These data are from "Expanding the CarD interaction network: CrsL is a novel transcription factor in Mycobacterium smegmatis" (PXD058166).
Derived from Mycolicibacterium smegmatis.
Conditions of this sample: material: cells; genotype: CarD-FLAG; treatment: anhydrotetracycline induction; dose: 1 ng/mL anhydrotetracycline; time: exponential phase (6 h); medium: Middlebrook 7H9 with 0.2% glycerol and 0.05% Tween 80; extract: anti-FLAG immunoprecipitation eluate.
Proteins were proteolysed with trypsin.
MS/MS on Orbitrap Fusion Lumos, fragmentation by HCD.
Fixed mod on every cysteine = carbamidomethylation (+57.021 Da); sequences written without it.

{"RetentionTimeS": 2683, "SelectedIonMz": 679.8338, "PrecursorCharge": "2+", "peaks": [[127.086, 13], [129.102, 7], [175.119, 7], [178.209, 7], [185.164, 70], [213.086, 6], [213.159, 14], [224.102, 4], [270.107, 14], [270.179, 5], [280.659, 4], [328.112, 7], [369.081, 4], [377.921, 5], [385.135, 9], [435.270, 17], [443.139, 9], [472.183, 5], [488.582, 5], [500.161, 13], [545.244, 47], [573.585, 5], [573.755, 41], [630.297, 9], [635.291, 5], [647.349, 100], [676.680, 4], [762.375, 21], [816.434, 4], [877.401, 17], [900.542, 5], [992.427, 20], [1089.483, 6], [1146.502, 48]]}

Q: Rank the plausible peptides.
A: VIGPDDDPDFLR (99%)

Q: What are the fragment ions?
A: {"647.35": "y5", "185.16": "a2", "1146.50": "y10", "545.24": "y9^2+", "573.76": "y10^2+", "762.38": "y6", "992.43": "y8", "877.40": "y7", "435.27": "y3", "270.11": "int(GPD)", "213.16": "b2", "443.14": "int(PDDD)", "630.30": "y11^2+", "385.14": "int(GPDD)", "175.12": "y1", "328.11": "int(PDD)", "1089.48": "y9", "213.09": "int(PD)", "270.18": "b3"}

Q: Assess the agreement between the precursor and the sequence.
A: The mass error is +1.2 ppm, as the calculated m/z is 679.8330.

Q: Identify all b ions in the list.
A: b2 and b3.

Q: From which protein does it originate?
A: Uncharacterized protein (MSMEG_0976, A0QR40), residues 32 to 43.